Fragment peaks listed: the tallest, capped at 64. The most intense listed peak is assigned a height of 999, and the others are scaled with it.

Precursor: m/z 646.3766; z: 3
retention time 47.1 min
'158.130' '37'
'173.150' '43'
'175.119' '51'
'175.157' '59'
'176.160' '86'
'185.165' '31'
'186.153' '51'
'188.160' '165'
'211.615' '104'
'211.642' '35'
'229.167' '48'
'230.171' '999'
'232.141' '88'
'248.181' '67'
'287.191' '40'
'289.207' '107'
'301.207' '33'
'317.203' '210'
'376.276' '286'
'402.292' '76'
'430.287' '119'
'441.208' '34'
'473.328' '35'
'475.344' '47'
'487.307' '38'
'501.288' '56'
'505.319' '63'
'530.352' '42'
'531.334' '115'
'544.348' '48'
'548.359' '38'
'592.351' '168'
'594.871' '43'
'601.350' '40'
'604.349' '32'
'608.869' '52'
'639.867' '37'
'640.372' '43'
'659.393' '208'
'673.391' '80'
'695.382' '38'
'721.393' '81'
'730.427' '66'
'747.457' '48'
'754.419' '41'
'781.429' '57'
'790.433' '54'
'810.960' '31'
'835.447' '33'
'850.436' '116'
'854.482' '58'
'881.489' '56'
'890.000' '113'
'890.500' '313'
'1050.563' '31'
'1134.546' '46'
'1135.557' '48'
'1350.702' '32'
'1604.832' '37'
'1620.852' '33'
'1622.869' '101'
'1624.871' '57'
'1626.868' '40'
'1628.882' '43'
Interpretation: (+229.16)-SLTQAK(+229.16)EESEK(+229.16)
Confidence: 0.99
Also possible: none in contention
PTMs: a TMT 6/10/11-plex tag on the N-terminus, a TMT 6/10/11-plex tag on K6 and a TMT 6/10/11-plex tag on K11
Elemental formula: C75[13C]12H148N17[15N]3O28
Theoretical neutral mass: 1936.1086 Da
Share of listed intensity explained: 56%
Bond coverage: 10 of 10
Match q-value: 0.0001
Protein: Ribosome-binding protein 1 (Rrbp1, Q99PL5)
Precursor neutral mass: 1936.108 Da
Peak identities:
230.17 → intact tag
289.21 → a1
317.20 → b1
376.28 → y1
402.29 → a2
430.29 → b2
487.31 → y2-H2O
505.32 → y2
531.33 → b3
544.35 → b6(2+)
592.35 → y3
604.35 → y6(2+)
608.87 → b7(2+)
639.87 → y7(2+)
640.37 → p-H2O(3+)
659.39 → b4
673.39 → b8(2+)
695.38 → y8-NH3(2+)
721.39 → y4
730.43 → b5
754.42 → y9(2+)
781.43 → b10(2+)
810.96 → y10(2+)
850.44 → y5

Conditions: The sample derives from Mus musculus. Liver lysed in urea/CHAPS buffer, desalted, TMT-10-plex labelled; nano-UPLC (C18, 150 min gradient) on Q Exactive HF; search against mouse UniProt in ProteomeDiscoverer 2.2. The digesting enzyme was trypsin. The mass spectrometer used for acquisition was Q Exactive HF.